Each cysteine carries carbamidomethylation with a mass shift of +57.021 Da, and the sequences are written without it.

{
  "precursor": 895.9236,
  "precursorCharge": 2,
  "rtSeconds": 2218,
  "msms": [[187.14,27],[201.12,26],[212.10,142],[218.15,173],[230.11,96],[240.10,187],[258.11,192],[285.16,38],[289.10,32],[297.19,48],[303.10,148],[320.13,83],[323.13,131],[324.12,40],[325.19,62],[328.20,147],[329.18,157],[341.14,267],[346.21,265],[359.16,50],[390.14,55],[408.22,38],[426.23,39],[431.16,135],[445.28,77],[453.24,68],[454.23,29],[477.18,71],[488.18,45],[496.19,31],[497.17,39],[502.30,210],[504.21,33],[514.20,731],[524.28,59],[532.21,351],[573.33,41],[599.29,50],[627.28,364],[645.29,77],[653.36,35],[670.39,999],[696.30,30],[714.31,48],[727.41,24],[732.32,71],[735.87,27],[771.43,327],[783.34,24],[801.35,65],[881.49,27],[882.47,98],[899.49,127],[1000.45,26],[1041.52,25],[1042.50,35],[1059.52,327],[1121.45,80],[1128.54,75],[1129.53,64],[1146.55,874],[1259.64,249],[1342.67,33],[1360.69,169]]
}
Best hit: [Acetyl]-MEQTLSCQTPAGVQAK (0.99)
Modifications: acetylation on the N-terminus
Calculated mass: 1789.8339 Da
Precursor error: -0.7 ppm
From protein: Cholesterol oxidase (CTHT_0027980, G0S7F7)
Location: 1-16
Organism: Chaetomium thermophilum
Residues whose order the peaks leave open: M1-E2, A15-K16
Annotated peaks:
mz,ion
218.15,y(2)+
346.21,y(3)+
445.28,y(4)+
502.30,y(5)+
573.33,y(6)+
670.39,y(7)+
771.43,y(8)+
899.49,y(9)+
1059.52,y(10)+
1146.55,y(11)+
1259.64,y(12)+
1360.69,y(13)+
303.10,b(2)+
431.16,b(3)+
532.21,b(4)+
645.29,b(5)+
732.32,b(6)+
1121.45,b(9)+
201.12,y(2)-NH3+
328.20,y(3)-H2O+
329.18,y(3)-NH3+
653.36,y(7)-NH3+
881.49,y(9)-H2O+
882.47,y(9)-NH3+
1041.52,y(10)-H2O+
1042.50,y(10)-NH3+
1128.54,y(11)-H2O+
1129.53,y(11)-NH3+
1342.67,y(13)-H2O+
735.87,y(14)-H2O++
514.20,b(4)-H2O+
627.28,b(5)-H2O+
714.31,b(6)-H2O+
504.21,a(4)+
212.10,int(QT-H2O)
230.11,int(QT)
240.10,int(EQ-H2O)
258.11,int(EQ)
285.16,int(GVQ)
289.10,int(CQ)
325.19,int(PAGV)
341.14,int(EQT-H2O)
359.16,int(EQT)
390.14,int(CQT)
453.24,int(PAGVQ)
477.18,int(SCQT)
524.28,int(PAGVQA)

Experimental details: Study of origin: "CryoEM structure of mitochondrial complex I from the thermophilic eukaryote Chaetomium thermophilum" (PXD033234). The material is from Thermochaetoides thermophila. The sample: material: purified mitochondrial complex I. Digested with trypsin. How were the spectra acquired? On Orbitrap Fusion Lumos, using HCD.